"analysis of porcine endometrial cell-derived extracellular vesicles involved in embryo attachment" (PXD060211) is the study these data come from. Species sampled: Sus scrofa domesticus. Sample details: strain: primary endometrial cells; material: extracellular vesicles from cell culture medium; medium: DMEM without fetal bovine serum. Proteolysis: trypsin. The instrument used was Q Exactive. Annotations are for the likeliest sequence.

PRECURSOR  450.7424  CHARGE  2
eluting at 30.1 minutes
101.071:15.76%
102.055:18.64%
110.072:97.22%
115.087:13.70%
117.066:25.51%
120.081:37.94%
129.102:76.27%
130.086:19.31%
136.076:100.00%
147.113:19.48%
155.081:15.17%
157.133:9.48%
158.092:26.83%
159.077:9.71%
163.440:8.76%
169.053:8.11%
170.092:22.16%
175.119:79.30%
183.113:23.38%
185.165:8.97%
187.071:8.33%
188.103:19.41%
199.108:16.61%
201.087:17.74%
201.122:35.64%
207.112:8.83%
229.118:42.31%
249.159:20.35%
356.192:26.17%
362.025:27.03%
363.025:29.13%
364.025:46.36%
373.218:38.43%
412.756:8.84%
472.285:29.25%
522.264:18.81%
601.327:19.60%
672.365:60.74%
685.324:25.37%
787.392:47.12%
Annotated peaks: y1 +R = 175.119 | y3 +PT = 373.218 | y4 +V = 472.285 | y5 +E = 601.327 | y6 +A = 672.365 | y7 +D = 787.392 | b2 +LD = 229.118 | y1-NH3 = 158.092 | y3-NH3 = 356.192 | a2 = 201.122 | immonium E = 102.055
First choice: LDAEVPTR 99%
Modified residues: none; Monoisotopic mass: 899.4712 Da; Precursor error: -1.1 ppm; Share of listed intensity explained: 36%; Bonds covered: 6 of 7; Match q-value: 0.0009; Species: Sus scrofa; Precursor neutral mass: 899.470 Da